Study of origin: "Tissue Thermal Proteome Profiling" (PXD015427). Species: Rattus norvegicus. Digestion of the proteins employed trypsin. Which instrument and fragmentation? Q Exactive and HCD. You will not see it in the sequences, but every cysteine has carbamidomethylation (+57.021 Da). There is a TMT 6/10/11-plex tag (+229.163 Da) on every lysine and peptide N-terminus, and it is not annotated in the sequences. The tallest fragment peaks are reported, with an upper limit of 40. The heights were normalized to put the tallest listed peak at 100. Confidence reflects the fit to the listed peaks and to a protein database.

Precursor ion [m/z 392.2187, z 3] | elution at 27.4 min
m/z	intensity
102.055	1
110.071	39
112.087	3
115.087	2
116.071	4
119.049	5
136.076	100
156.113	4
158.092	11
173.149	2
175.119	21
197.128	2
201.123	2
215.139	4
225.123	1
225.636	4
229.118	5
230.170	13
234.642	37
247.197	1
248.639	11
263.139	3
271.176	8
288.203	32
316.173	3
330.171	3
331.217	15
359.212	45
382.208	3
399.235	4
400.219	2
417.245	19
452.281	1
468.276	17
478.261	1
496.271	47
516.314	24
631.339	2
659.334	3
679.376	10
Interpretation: EHYVELR
Certainty: near certain, 99%
Calculated mass: 1173.6345 Da | Precursor mass error: -0.2 ppm | Intensity explained: 85% | Protein match: Nucleoside diphosphate kinase (Nme3, A6HCY6) | Protein positions: 67-73 | Taxon: Rattus norvegicus | Observed mass: 1173.634 Da
Fragment annotation: 175.119 y1 | 288.203 y2 | 417.245 y3 | 516.314 y4 | 679.376 y5 | 359.212 b1 | 496.271 b2 | 248.639 b2^2+ | 659.334 b3 | 330.171 b3^2+ | 158.092 y1-17 | 271.176 y2-17 | 399.235 y3-18 | 400.219 y3-17 | 478.261 b2-18 | 331.217 a1 | 468.276 a2 | 631.339 a3 | 201.123 internal-VE-28 | 229.118 internal-VE | 263.139 internal-YV | 102.055 immonium E | 110.071 immonium H | 112.087 immonium R-17 | 136.076 immonium Y | 230.170 intact tag